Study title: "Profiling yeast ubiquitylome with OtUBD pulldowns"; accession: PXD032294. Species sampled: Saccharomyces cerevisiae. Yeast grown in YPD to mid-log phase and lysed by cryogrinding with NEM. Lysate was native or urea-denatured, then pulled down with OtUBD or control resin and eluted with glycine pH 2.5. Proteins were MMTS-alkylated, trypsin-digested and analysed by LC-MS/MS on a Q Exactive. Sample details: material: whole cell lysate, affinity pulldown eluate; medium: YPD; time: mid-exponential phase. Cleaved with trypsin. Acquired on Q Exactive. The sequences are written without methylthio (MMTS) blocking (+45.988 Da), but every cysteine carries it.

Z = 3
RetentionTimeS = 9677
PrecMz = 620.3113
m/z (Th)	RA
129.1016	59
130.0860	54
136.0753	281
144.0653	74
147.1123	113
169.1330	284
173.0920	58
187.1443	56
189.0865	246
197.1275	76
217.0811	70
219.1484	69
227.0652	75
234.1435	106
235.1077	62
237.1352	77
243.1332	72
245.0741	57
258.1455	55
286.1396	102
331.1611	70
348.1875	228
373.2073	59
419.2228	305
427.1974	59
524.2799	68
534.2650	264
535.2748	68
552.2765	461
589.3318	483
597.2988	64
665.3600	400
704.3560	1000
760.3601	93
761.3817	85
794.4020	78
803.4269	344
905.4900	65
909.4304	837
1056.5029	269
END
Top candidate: HVDSLIEDFVDGIANSK
Chance of being right: 0.99
Modifications: none; Chemical formula: C81H127N21O29; Source protein: Mediator of RNA polymerase II transcription subunit 21 (SRB7, P47822); Taxon: Saccharomyces cerevisiae; Measured neutral mass: 1857.912 Da; Order not fixed by the main ion series: H1-V2, D3-L5, G12-I13
Ions assigned: 704.3560 is y7 | 909.4304 is b8 | 589.3318 is y6 | 552.2765 is b5 | 665.3600 is b6 | 803.4269 is y8 | 419.2228 is y4 | 1056.5029 is b9 | 534.2650 is b5-H2O | 348.1875 is y3 | 147.1123 is y1 | 234.1435 is y2 | 286.1396 is internal DGI | 794.4020 is b7 | 237.1352 is b2 | 227.0652 is internal ED-H2O | 243.1332 is internal IE | 217.0811 is internal ED-CO | 331.1611 is y3-NH3 | 524.2799 is a5 | 129.1016 is y1-H2O | 245.0741 is internal ED | 258.1455 is y5-NH3^2 | 130.0860 is y1-NH3